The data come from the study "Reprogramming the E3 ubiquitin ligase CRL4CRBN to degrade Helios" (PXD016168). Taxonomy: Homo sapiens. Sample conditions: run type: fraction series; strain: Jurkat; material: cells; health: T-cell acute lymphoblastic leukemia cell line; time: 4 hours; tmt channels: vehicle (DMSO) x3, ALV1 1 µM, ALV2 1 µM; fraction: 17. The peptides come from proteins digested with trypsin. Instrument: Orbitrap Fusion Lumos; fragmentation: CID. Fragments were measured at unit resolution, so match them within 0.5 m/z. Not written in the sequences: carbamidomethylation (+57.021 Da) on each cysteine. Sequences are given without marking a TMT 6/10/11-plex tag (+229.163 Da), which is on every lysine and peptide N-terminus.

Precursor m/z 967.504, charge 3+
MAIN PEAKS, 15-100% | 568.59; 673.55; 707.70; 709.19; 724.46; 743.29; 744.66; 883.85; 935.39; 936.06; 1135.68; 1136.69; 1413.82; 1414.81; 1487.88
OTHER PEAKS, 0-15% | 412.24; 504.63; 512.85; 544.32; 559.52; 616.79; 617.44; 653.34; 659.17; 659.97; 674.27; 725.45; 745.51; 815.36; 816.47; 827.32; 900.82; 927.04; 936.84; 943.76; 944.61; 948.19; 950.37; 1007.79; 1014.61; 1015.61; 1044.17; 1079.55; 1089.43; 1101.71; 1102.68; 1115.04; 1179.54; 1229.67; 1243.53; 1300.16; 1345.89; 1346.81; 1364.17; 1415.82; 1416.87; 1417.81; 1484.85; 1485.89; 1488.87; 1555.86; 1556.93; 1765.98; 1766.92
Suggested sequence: AHSGAAPWQPLAAPSGASAQAAEQLQR (firm, 99%)
Molecular formula: C123[13C]4H199N38[15N]O39 | Matched intensity: 85% | Bond coverage: 16 of 26 | Protein: Interleukin-1 receptor-associated kinase 1 (IRAK1, P51617) | Location: 554-580 | Measured neutral mass: 2899.490 Da | Stretches of unproven order: A1-A5, P7-Q9, P10-L11, G16-A17, A19-A21
Explained peaks: 544.32 -> y4+, 568.59 -> b9++, 653.34 -> b5+, 659.17 -> y13++, 673.55 -> y5+ or b11++, 707.70 -> y14++, 709.19 -> b12++, 724.46 -> b6+, 725.45 -> b6+ iso1, 743.29 -> y15++, 744.66 -> b13++, 883.85 -> y18++, 900.82 -> b17++, 935.39 -> b18-H2O++ or b18-NH3++, 943.76 -> y8+ or b18++, 1014.61 -> y9+, 1015.61 -> y9+ iso1, 1079.55 -> b21++, 1089.43 -> y21++, 1101.71 -> y10+, 1115.04 -> b22++, 1135.68 -> b9+, 1136.69 -> b9+ iso1, 1179.54 -> b23++, 1229.67 -> y12+, 1243.53 -> b24++, 1300.16 -> b25++, 1345.89 -> b11+, 1346.81 -> b11+ iso1, 1364.17 -> b26++, 1413.82 -> y14+, 1414.81 -> y14+ iso1, 1416.87 -> b12+, 1417.81 -> b12+ iso1, 1484.85 -> y15+, 1485.89 -> y15+ iso1, 1487.88 -> b13+, 1488.87 -> b13+ iso1, 1555.86 -> y16+, 1556.93 -> y16+ iso1, 1765.98 -> y18+, 1766.92 -> y18+ iso1